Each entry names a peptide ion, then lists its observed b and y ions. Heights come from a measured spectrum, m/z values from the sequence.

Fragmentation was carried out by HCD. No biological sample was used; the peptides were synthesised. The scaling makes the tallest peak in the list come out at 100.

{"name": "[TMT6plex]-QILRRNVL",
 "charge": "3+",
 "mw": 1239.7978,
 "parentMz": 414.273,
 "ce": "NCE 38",
 "m_z": [132.102,231.170,329.211,358.229,370.753,385.753,442.295,448.803,471.313,501.314,505.825,584.397,740.498],
 "intensity": [27,5,4,100,12,6,8,11,40,8,2,6,1],
 "assignment": ["y1+","y2+","y5++","b1+","b4++","y6++","y7++","b5++","b2+","y4+","b6++","b3+","b4+"]}

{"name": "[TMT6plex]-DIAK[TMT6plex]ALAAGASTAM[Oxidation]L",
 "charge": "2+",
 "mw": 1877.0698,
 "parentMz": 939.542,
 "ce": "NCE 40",
 "m_z": [132.102,279.137,345.197,350.174,458.281,529.318,571.371,606.889,635.400,670.919,714.435,764.959,800.477,886.576,957.613,1070.697,1141.734,1212.772,1269.793,1340.830,1427.862],
 "intensity": [2,28,56,5,24,23,86,57,100,65,43,11,10,31,29,18,16,8,8,3,2],
 "assignment": ["y1+","y2+","b1+","y3+","b2+","b3+","b7++","b8++","b9++","b10++","b11++","b12++","b13++","b4+","b5+","b6+","b7+","b8+","b9+","b10+","b11+"]}

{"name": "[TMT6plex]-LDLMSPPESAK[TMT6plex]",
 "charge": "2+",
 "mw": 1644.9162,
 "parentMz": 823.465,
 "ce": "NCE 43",
 "m_z": [343.254,376.276,380.724,429.250,447.313,458.281,534.345,571.365,663.387,702.406,760.440,789.438,857.493,944.525],
 "intensity": [15,19,1,1,9,100,14,30,3,15,13,8,17,4],
 "assignment": ["b1+","y1+","y5++","y6++","y2+","b2+","y3+","b3+","y4+","b4+","y5+","b5+","y6+","y7+"]}

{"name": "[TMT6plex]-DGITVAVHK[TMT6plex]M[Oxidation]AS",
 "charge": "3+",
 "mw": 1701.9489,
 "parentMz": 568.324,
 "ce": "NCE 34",
 "m_z": [106.050,177.087,324.122,345.197,402.219,409.723,459.257,494.776,511.795,515.303,544.310,616.350,681.380,690.424,715.419,786.456,818.439,885.524,917.508,988.545],
 "intensity": [2,1,3,12,8,38,7,7,27,27,4,62,25,7,59,100,24,51,7,3],
 "assignment": ["y1+","y2+","y3+","b1+","b2+","y5++","y6++","y7++","b8++","b3+","y8++","b4+","y4+","b9++","b5+","b6+","y5+","b7+","y6+","y7+"]}

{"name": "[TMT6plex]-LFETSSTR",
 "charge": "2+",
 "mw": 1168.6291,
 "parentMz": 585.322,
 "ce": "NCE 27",
 "m_z": [175.119,276.167,343.254,490.323,551.278,619.365,680.321,720.413,807.445,827.389,894.477,995.525],
 "intensity": [85,11,90,28,80,90,23,26,32,100,37,37],
 "assignment": ["y1+","y2+","b1+","b2+","y5+","b3+","y6+","b4+","b5+","y7+","b6+","b7+"]}